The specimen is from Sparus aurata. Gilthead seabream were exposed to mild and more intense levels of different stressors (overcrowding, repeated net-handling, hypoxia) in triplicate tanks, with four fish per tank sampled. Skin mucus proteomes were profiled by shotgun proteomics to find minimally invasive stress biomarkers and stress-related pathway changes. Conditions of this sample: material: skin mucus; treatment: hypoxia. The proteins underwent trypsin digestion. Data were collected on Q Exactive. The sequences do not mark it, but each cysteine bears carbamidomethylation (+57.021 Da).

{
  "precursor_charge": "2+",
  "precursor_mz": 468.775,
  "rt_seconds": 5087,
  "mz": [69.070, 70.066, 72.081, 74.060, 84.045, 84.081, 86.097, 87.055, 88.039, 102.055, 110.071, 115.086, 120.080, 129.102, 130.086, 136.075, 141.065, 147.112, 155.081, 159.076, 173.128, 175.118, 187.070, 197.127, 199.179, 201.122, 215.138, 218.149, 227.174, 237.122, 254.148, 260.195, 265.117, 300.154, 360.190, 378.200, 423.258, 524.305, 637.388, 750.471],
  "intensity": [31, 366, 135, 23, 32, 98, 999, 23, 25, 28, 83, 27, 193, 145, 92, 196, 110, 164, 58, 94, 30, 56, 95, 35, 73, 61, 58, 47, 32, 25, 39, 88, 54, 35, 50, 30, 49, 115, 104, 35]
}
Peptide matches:
1. ADIITYLK, almost certain, 99%
PTMs: none; Molecular formula: C44H73N9O13; Intensity explained: 67%; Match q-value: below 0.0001; Protein: Cytochrome c iso-1/iso-2-like (LOC115578336, A0A671XYI9); Position in protein: 225-232; Taxon: Sparus aurata
Identified fragments: 74.06 [imm T], 84.08 [imm K-NH3], 86.10 [imm L/I], 88.04 [imm D], 129.10 [y1-H2O], 130.09 [y1-NH3], 136.08 [imm Y], 147.11 [y1], 159.08 [a2], 187.07 [b2], 197.13 [internal IT-H2O], 199.18 [internal II-CO], 215.14 [internal IT], 227.17 [internal II], 237.12 [internal TY-CO], 260.20 [y2], 265.12 [internal TY], 300.15 [b3], 360.19 [internal ITY-H2O], 378.20 [internal ITY], 423.26 [y3], 524.31 [y4], 637.39 [y5], 750.47 [y6]